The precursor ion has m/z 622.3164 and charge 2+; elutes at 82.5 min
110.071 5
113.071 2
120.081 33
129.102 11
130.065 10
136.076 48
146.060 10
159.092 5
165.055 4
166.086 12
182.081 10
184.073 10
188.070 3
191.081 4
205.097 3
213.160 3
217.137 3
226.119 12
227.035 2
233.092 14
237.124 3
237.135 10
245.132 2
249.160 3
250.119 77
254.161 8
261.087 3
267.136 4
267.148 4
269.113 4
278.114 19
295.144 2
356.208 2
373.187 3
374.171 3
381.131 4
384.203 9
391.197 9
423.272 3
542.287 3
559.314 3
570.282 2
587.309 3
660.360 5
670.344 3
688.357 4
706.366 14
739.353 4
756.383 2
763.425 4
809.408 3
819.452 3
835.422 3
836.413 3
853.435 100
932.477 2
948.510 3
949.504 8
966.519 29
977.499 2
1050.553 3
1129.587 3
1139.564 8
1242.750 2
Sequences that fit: {"NYIPRFWTF": 0.98}
Modified residues: none
Precursor mass error: -0.3 ppm
Taxon: Homo sapiens
What each peak is:
166.086,y1+
267.136,y2+
756.383,y5+
853.435,y6+
966.519,y7+
1129.587,y8+
278.114,b2+
391.197,b3+
977.499,b7+
739.353,y5-NH3+
835.422,y6-H2O+
836.413,y6-NH3+
948.510,y7-H2O+
261.087,b2-NH3+
373.187,b3-H2O+
374.171,b3-NH3+
250.119,a2+
949.504,a7+
254.161,int(PR)
587.309,int(PRFW)
688.357,int(PRFWT)
120.081,imm. F
136.076,imm. Y
159.092,imm. W

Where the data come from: The sample analysed here came from Homo sapiens. Recorded for this sample: material: lung tumor tissue; clinical group: non-small cell lung carcinoma; extract: MHC class I immunoprecipitation (W6/32), eluted peptides. Sample preparation did not include digestion with a protease. Instrument used: orbitrap.